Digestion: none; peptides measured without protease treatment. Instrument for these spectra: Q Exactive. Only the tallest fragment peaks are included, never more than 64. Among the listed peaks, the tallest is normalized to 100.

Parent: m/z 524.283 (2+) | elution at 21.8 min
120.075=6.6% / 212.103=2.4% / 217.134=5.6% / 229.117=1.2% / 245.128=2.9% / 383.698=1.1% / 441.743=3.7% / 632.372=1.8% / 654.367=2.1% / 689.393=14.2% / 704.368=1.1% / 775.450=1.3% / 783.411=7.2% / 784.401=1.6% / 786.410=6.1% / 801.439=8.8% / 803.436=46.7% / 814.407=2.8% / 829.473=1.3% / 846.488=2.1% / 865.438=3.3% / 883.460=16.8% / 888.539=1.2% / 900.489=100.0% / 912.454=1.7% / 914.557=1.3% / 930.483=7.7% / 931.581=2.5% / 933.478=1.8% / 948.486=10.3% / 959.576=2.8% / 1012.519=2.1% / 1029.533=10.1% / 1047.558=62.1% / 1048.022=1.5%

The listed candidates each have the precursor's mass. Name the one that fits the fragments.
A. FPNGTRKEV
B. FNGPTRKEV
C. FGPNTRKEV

Option: A; peptide: FPNGTRKEV. How many b and y ions does each candidate match? 7 for A, 4 for B and 4 for C.

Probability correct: 99%
Explained peaks:
900.489  y8
1047.558  p
803.436  y7
883.460  y8-NH3
689.393  y6
801.439  b7
930.483  b8
786.410  y7-NH3
217.134  a2
441.743  y8-H2O²⁺
245.128  b2
212.103  PN internal
654.367  PNGTRK internal
632.372  y5
229.117  y2-H2O